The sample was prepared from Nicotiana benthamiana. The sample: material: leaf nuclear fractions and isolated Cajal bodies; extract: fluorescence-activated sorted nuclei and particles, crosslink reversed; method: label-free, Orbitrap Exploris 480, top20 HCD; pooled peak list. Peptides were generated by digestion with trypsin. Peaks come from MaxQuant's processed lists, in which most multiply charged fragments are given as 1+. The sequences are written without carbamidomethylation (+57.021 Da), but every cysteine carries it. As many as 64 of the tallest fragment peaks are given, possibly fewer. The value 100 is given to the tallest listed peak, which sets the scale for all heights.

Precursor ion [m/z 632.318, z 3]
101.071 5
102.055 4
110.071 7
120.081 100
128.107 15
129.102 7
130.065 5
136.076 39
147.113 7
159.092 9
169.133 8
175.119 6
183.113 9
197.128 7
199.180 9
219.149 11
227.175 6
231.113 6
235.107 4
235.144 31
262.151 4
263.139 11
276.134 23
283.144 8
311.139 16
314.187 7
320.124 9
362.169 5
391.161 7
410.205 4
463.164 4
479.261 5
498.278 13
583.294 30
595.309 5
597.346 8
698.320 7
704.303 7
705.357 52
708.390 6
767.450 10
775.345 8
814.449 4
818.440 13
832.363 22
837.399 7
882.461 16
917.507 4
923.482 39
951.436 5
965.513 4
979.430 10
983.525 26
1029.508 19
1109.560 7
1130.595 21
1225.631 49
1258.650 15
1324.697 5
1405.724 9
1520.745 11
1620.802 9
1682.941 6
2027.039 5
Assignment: GAFVDFGAFTDGLVHVSR
Posterior probability: 99%
Mods: none; Elemental formula: C87H127N23O25; Share of listed intensity explained: 33%; Bonds covered: 11 of 17; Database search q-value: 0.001; Precursor neutral mass: 1893.932 Da
Fragment ions: 101.071 -> a2; 110.071 -> immonium H; 120.081 -> immonium F; 175.119 -> y1; 262.151 -> y2; 276.134 -> b3; 320.124 -> internal-DFG; 362.169 -> internal-FVD; 391.161 -> internal-DFGA; 498.278 -> y4; 597.346 -> y5; 767.450 -> y7; 965.513 -> y9-H2O; 983.525 -> y9; 1130.595 -> y10; 1258.650 -> y12; 1405.724 -> y13; 1520.745 -> y14